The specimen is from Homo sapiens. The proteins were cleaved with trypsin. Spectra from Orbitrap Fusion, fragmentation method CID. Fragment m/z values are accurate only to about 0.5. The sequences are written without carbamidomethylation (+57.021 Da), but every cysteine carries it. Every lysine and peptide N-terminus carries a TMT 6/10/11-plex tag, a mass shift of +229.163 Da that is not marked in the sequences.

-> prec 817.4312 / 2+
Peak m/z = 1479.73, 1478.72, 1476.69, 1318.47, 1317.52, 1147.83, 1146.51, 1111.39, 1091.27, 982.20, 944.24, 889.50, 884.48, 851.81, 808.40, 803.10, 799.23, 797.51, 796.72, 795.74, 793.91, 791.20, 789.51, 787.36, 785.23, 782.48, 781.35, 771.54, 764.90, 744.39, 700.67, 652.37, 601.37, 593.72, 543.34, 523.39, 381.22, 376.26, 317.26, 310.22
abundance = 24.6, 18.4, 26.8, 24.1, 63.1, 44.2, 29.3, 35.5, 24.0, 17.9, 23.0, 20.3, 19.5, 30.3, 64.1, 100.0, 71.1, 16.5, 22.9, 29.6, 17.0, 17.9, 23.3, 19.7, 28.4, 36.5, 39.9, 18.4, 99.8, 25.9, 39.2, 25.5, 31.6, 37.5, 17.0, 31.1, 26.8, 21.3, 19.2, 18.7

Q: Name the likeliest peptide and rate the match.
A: SPEFYEEFK (very strong)

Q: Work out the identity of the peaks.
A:
808.40	p-H2O++
1317.52	y8+
781.35	y4+
1111.39	b7+
523.39	y2+
652.37	y3+
1318.47	y8+ M+1
1091.27	y6+
944.24	y5+
376.26	y1+
317.26	b1+
982.20	b6+
543.34	b3+

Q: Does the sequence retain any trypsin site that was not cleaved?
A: Zero missed sites.

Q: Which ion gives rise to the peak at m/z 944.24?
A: The signal at m/z 944.24 corresponds to y5+, namely the last 5 residues (YEEFK), charge 1+.